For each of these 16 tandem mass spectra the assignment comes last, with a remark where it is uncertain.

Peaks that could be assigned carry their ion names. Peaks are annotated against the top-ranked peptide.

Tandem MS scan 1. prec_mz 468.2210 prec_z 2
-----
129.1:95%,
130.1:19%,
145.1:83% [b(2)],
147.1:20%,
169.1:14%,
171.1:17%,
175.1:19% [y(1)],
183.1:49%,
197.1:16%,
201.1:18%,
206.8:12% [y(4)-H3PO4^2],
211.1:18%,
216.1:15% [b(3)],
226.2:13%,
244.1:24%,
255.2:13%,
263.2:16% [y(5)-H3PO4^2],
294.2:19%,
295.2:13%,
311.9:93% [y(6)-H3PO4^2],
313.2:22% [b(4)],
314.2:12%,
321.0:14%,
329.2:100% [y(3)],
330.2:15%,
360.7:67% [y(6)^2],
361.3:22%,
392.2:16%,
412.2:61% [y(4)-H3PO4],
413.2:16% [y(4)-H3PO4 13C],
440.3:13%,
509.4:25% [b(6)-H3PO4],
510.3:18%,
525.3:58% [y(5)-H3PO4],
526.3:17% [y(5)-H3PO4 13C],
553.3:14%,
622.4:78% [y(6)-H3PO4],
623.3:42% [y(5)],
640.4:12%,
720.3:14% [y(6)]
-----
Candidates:
1. SGAPLT(+79.97)PGR 0.99

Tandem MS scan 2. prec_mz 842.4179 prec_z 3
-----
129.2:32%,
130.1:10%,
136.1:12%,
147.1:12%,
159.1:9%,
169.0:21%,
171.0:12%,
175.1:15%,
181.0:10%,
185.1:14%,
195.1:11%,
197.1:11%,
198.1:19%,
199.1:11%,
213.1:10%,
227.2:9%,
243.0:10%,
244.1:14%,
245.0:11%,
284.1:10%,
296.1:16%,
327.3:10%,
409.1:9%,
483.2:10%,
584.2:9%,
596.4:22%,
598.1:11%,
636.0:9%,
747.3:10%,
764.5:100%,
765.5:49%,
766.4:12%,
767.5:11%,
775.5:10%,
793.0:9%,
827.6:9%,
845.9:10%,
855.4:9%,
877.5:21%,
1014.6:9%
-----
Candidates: not identified

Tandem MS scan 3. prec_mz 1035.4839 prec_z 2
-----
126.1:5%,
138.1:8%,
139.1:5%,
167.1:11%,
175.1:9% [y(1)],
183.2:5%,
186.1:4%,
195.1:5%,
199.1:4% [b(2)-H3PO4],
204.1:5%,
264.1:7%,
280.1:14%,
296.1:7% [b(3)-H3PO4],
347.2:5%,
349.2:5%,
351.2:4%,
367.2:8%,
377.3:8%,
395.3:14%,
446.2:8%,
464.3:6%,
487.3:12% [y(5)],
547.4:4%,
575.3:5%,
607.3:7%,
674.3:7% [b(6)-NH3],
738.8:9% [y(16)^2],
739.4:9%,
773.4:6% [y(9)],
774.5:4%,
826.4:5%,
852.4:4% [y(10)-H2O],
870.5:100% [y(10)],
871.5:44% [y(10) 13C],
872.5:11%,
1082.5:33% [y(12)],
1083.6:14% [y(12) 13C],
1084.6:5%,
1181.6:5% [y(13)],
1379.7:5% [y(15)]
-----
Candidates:
1. ES(+79.97)PLSPPTVPDPGGATPGSAR 0.50
2. ESPLS(+79.97)PPTVPDPGGATPGSAR 0.50
These differ only in where the modification sits.

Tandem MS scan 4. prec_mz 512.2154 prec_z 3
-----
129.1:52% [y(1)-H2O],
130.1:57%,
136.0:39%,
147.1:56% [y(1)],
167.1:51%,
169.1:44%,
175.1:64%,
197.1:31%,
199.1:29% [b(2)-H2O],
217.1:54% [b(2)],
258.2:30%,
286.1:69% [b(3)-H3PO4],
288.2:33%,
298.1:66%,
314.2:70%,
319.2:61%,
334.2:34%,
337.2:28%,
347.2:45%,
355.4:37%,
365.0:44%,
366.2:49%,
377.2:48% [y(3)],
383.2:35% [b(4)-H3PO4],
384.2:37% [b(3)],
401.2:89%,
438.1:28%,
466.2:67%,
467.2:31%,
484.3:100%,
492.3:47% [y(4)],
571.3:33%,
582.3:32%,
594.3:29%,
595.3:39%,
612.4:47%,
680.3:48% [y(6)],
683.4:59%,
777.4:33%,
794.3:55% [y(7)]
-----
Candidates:
1. ESS(+79.97)PFINSTDTEK 0.90
2. ES(+79.97)SPFINSTDTEK 0.05
These differ only in where the modification sits.

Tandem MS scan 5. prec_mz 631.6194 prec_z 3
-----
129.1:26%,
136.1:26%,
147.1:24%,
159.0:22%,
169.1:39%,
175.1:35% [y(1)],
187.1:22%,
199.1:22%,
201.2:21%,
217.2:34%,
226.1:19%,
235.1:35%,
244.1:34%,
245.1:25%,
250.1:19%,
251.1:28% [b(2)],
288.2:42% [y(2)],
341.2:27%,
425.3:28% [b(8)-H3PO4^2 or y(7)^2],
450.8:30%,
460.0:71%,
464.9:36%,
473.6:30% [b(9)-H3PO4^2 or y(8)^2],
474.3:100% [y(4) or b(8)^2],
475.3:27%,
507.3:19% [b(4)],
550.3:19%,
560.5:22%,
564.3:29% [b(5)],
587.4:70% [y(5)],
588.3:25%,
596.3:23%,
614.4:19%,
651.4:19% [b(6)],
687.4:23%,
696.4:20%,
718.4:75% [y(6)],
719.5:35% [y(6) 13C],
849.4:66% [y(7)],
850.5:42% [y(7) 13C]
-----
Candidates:
1. HLQQGSES(+79.97)PMMIGELR 0.90
2. HLQQGS(+79.97)ESPMMIGELR 0.05
These differ only in where the modification sits.

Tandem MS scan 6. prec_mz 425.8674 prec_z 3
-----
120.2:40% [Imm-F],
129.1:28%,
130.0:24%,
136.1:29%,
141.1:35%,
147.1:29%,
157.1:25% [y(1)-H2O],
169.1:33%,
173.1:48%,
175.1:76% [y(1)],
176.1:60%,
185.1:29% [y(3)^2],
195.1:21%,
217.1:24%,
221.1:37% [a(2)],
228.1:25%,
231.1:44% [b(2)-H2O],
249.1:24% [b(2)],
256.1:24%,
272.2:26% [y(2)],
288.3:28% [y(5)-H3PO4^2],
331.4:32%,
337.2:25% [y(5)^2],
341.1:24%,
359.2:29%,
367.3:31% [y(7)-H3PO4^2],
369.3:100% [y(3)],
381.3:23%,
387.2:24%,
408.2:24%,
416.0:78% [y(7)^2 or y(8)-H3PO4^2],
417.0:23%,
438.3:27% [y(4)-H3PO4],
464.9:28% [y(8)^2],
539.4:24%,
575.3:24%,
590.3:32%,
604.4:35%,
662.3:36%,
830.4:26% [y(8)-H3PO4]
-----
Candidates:
1. FTVPASHS(+79.97)PPR 0.98

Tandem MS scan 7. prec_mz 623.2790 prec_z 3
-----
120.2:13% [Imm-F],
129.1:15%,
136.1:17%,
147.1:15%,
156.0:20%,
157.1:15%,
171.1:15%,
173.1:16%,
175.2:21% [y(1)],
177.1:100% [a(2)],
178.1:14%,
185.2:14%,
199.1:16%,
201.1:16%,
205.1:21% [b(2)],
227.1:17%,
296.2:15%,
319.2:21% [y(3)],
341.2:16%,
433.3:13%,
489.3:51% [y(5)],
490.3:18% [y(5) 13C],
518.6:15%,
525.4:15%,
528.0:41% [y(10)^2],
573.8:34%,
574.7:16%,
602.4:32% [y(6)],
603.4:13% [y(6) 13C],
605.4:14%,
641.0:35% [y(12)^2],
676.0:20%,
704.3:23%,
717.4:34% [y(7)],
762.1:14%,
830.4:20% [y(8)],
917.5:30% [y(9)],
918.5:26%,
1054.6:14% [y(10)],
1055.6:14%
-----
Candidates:
1. GFDTS(+79.97)PEHSLDLGISGR 0.85
2. GFDT(+79.97)SPEHSLDLGISGR 0.15
These differ only in where the modification sits.

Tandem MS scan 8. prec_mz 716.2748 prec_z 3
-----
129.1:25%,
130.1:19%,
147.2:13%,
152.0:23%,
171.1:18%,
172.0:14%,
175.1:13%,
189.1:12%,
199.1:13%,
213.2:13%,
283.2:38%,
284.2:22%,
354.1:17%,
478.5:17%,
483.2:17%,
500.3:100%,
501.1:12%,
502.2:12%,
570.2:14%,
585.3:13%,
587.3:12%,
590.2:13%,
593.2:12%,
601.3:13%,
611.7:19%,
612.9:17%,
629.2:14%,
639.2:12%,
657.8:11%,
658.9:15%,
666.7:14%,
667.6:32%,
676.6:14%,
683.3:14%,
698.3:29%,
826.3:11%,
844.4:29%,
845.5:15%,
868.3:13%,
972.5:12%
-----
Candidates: not identified

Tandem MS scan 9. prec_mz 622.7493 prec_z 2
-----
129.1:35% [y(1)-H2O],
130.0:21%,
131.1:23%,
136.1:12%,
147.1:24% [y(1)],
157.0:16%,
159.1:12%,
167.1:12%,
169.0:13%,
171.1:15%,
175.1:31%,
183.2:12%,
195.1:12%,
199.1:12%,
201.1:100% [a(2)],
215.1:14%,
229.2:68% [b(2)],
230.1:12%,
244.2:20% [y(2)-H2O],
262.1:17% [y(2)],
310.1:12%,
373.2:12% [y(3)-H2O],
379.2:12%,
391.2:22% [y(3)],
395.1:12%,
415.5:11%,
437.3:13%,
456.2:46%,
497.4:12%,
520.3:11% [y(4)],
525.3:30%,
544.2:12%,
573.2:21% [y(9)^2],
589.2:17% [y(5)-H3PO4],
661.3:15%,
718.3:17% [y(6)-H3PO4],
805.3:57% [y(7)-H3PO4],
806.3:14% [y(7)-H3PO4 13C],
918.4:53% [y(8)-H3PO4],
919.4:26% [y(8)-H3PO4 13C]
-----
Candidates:
1. VELSES(+79.97)EEDK 0.75
2. VELS(+79.97)ESEEDK 0.25
These differ only in where the modification sits.

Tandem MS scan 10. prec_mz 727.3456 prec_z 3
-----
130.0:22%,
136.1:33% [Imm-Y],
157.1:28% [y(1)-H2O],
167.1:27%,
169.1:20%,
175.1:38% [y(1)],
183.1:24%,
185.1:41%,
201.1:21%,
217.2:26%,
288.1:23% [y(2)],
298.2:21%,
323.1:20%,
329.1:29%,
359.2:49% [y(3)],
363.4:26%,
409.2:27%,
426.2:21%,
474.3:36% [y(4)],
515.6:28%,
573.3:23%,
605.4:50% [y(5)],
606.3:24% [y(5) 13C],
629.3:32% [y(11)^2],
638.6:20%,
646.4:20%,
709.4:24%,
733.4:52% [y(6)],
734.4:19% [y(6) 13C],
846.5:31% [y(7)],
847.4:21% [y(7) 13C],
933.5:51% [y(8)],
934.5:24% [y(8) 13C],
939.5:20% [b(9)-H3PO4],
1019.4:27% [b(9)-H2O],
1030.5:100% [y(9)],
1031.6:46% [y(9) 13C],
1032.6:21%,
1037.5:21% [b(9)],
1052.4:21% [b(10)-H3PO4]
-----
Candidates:
1. SNS(+79.97)PAHYSLLPSLQMDALR 0.60
2. S(+79.97)NSPAHYSLLPSLQMDALR 0.30
3. SNSPAHYS(+79.97)LLPSLQMDALR 0.05
These differ only in where the modification sits.

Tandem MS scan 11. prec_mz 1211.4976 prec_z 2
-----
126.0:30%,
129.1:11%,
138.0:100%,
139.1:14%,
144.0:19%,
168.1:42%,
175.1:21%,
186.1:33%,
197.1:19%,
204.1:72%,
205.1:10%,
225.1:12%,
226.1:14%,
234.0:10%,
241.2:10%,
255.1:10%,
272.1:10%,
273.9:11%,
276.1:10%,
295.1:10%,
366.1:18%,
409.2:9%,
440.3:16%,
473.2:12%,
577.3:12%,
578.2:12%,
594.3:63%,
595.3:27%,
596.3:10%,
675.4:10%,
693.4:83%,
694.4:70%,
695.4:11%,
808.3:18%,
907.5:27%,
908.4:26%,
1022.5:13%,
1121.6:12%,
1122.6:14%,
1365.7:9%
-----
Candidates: unidentified

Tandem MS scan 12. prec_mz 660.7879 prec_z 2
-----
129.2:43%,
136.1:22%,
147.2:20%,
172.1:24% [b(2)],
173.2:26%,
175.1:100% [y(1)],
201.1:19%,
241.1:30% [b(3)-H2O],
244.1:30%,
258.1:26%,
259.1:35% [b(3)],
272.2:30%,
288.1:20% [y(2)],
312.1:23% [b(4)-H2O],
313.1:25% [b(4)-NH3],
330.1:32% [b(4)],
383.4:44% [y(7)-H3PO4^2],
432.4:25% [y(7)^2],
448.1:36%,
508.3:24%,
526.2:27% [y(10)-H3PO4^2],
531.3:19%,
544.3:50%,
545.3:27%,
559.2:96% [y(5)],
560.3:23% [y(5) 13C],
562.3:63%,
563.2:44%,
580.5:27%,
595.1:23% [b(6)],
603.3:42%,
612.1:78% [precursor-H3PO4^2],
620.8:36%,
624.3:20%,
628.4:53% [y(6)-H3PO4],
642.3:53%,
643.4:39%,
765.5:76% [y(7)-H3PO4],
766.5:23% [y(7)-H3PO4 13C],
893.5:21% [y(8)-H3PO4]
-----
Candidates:
1. GNSAQHS(+79.97)PSSLR 0.99

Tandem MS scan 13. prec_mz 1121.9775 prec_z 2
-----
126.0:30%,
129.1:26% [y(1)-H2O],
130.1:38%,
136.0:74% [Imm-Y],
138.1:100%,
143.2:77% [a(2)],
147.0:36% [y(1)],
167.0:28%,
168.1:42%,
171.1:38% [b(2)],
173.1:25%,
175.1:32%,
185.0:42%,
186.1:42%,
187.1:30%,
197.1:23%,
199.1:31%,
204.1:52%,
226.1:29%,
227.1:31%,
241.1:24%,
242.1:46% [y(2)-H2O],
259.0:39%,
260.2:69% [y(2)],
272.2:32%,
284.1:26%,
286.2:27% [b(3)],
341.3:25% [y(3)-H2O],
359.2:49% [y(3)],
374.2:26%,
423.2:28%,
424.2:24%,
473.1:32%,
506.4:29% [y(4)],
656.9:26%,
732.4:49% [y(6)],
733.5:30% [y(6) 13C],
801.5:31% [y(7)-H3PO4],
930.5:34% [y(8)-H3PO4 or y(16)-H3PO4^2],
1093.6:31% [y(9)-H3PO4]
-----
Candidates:
1. AVDSGYDTENYES(+79.97)PEFVLK 0.98

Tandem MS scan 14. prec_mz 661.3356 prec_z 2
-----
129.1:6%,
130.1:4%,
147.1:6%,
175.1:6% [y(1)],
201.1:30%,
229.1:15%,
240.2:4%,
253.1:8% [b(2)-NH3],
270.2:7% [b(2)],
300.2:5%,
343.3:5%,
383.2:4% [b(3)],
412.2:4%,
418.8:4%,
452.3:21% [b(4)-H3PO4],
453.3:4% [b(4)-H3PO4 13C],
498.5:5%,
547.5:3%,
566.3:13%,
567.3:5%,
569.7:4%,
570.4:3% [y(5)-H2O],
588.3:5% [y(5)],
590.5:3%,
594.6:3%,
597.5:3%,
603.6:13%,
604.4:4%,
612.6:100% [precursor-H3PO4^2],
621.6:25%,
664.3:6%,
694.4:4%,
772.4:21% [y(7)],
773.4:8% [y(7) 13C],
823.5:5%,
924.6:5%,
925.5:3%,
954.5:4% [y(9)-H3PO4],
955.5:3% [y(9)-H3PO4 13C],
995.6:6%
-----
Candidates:
1. LRLS(+79.97)PSPTSQR 0.80
2. LRLSPS(+79.97)PTSQR 0.20
These differ only in where the modification sits.

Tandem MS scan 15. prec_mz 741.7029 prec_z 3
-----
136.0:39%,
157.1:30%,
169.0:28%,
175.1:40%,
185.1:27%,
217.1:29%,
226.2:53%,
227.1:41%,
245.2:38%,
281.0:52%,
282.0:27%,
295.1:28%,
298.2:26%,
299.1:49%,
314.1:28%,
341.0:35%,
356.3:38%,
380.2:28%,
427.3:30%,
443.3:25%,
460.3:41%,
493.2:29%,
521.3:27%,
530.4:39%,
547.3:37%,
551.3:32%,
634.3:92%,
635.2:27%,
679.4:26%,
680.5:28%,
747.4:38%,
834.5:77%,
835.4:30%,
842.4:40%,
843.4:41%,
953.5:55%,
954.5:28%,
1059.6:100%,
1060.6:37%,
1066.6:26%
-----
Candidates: no peptide assigned

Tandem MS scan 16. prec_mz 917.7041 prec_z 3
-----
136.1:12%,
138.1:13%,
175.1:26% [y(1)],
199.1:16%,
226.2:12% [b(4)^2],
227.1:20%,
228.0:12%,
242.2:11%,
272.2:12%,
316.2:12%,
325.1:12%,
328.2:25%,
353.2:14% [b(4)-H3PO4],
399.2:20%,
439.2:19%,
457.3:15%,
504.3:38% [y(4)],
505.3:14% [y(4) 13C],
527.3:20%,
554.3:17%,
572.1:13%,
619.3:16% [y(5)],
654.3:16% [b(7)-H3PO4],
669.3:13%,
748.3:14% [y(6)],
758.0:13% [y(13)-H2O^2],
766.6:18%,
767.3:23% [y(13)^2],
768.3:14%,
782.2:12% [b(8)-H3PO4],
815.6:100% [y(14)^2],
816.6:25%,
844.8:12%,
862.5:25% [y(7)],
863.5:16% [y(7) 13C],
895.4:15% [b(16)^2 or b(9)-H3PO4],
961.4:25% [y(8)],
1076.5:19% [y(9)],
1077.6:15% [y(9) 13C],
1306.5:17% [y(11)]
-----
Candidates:
1. GS(+79.97)EPDDAQLQPPEDDDVNEDTVER selected as M+1 0.99

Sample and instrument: Sampled organism(s): Mus musculus. Spectra were acquired on Orbitrap Fusion Lumos. MS2 resolution: low (0.5 m/z tolerance).